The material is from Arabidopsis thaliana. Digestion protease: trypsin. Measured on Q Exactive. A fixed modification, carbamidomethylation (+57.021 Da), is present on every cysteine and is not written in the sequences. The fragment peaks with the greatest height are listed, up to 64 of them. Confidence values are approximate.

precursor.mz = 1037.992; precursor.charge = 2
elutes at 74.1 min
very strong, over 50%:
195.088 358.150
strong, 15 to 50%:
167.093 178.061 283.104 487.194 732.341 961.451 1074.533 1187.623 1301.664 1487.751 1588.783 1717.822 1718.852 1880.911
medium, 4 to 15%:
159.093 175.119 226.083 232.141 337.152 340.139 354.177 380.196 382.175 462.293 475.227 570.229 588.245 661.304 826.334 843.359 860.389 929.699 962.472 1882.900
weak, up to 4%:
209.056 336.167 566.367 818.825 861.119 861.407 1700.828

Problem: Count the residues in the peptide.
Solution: 17 residues in total.

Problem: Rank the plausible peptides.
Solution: GHYETWNLLTQAWNEGR
Match probability: 0.99

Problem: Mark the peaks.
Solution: 195.088 b2, 358.150 b3, 1301.664 y11, 1074.533 y9, 1588.783 y13, 1487.751 y12, 167.093 a2, 1187.623 y10, 961.451 y8, 732.341 y6, 1717.822 y14, 1880.911 y15, 487.194 b4, 175.119 y1, 232.141 y2, 340.139 b3-H2O, 661.304 y5, 159.093 Imm-W, 475.227 y4, 588.245 b5, 860.389 y7, 570.229 b5-H2O, 843.359 y7-NH3, 1700.828 y14-NH3

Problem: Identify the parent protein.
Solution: Callose synthase 9 (CALS9, Q9SFU6), residues 974 to 990 (other genes whose proteins hold it: 2).

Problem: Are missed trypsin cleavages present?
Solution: Zero.

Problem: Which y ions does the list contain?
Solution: y1, y2, y4, y5, y6, y7, y8, y9, y10, y11, y12, y13, y14 and y15.